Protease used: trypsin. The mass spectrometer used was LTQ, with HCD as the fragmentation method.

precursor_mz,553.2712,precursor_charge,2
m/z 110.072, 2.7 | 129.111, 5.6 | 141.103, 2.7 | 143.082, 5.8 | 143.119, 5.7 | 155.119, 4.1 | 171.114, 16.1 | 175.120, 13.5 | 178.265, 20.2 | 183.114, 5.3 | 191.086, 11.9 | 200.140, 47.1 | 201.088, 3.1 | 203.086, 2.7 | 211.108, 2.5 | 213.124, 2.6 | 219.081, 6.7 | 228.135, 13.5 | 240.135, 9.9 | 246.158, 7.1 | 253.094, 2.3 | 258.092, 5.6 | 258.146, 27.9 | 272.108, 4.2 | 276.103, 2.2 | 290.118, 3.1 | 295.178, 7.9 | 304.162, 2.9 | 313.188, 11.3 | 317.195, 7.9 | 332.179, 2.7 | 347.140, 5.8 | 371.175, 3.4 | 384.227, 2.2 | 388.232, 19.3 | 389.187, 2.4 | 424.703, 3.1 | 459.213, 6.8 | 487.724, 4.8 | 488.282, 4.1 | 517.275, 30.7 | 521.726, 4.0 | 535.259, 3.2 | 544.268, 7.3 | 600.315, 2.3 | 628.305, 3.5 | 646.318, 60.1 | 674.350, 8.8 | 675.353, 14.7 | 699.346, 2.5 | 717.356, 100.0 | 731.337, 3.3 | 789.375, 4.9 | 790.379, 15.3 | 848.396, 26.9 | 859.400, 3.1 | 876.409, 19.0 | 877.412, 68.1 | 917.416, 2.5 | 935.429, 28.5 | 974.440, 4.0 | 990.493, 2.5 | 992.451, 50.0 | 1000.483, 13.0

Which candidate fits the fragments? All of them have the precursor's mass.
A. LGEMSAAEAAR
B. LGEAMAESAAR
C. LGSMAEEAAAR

The answer is C. How many b and y ions does each candidate match? 8 for A, 6 for B and 14 for C.

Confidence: 0.99
Matched peaks:
  143.082 internal-AA
  143.119 a2
  171.114 b2
  175.120 y1
  191.086 internal-SM-CO
  201.088 internal-AE
  203.086 internal-MA
  219.081 internal-SM
  240.135 b3-H2O
  246.158 y2
  258.092 internal-GSM-H2O
  258.146 b3
  272.108 internal-SMA-H2O
  276.103 internal-GSM
  290.118 internal-SMA
  317.195 y3
  347.140 internal-GSMA
  371.175 b4-H2O
  388.232 y4
  389.187 b4
  424.703 y8++
  459.213 y9-H2O++
  487.724 y10-H2O++
  517.275 y5
  544.268 prec-H2O++
  628.305 y6-H2O
  646.318 y6
  699.346 y7-H2O
  717.356 y7
  848.396 y8
  917.416 y9-H2O
  935.429 y9
  974.440 y10-H2O
  992.451 y10
Probable second peptide in the scan: NLSDGEAIER, charge 2, m/z 552.27; its peaks: b2 228.135, y2 304.162, y4 488.282, y6 674.350, y7 789.375, y8 876.409